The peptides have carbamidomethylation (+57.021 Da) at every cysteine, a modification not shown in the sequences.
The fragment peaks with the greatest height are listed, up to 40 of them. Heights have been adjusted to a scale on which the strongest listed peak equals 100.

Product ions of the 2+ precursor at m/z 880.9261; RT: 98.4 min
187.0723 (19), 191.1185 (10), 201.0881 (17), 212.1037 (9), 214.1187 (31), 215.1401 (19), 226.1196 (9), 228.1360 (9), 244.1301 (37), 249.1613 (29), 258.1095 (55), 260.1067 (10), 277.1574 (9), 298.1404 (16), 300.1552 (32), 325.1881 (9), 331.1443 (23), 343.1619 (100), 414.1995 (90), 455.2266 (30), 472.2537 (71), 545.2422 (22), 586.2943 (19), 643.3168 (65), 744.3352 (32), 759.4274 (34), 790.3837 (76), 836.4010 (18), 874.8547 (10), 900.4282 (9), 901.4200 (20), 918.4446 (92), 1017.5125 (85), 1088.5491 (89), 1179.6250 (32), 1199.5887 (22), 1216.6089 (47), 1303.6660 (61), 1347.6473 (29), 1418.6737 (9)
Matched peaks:
- 472.2537: y4
- 586.2943: y5
- 643.3168: y6
- 790.3837: y7
- 918.4446: y8
- 1017.5125: y9
- 1088.5491: y10
- 1216.6089: y11
- 1347.6473: y12
- 1418.6737: y13
- 214.1187: b2
- 343.1619: b3
- 414.1995: b4
- 545.2422: b5
- 744.3352: b7
- 455.2266: y4-17
- 900.4282: y8-18
- 901.4200: y8-17
- 1199.5887: y11-17
- 187.0723: internal-GE
- 201.0881: internal-EA
- 212.1037: internal-NP
- 228.1360: internal-VQ
- 258.1095: internal-GEA
- 260.1067: internal-MQ
- 298.1404: internal-PAE
- 331.1443: internal-AMQ
Rank 1: [+43.0058]-LGEAMQAVQFGNPAER
Assignment confidence: 85%
Next best: anything else (15%)
Elemental formula: C74H117N23O25S | Mass error: +3.7 ppm | Share of listed intensity explained: 78% | Bonds covered: 11 of 15

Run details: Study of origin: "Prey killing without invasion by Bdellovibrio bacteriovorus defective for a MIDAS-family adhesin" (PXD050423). Proteomics of empty E. coli prey bdelloplasts left after predation by a Bdellovibrio bacteriovorus mutant lacking the MIDAS adhesin gene bd0875. The aim was to show that predator proteins secreted during failed invasion remain in the dead prey. A single enriched sample was analysed. Experimental condition: organism: Escherichia coli prey with Bdellovibrio bacteriovorus predator; strain: B. bacteriovorus HD100 Δbd0875 on E. coli S17-1; material: empty bdelloplasts enriched by Percoll gradient; genotype: predator deletion of bd0875 (MIDAS adhesin). Proteolysis was carried out with trypsin. MS2 spectra: HCD, acquired on Q Exactive.